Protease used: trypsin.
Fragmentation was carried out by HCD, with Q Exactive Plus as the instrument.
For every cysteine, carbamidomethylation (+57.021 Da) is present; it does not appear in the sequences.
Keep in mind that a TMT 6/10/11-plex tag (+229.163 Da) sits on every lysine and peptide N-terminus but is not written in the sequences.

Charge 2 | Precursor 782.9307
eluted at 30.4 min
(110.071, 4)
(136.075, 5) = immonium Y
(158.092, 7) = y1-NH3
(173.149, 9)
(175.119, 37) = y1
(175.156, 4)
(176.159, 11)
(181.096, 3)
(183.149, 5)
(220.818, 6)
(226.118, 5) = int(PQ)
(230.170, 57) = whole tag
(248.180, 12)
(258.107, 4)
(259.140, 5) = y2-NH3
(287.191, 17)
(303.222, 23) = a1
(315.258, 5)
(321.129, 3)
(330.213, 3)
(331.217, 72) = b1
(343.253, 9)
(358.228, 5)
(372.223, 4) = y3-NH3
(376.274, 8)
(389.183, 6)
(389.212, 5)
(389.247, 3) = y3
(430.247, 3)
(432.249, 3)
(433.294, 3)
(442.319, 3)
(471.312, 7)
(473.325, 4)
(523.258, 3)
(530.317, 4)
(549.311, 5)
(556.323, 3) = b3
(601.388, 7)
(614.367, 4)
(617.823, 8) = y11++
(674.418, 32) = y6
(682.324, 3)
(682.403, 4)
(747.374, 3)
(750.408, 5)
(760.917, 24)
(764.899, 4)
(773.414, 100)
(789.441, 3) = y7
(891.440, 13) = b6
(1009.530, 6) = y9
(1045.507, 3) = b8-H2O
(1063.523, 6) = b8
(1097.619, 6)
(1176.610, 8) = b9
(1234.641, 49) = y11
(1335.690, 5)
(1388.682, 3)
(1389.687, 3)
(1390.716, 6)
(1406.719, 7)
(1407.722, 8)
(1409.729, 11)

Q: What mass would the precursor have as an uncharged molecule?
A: It comes to 1563.847 Da, via (m/z − 1.00728) × 2.

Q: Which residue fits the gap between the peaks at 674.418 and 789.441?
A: It works out to 115.023, which fits aspartate (D) (residue mass 115.027).

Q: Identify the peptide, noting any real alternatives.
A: TPQGYDATILTR
Reliability: 0.99
Runners-up: n/a

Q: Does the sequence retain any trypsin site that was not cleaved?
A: Zero.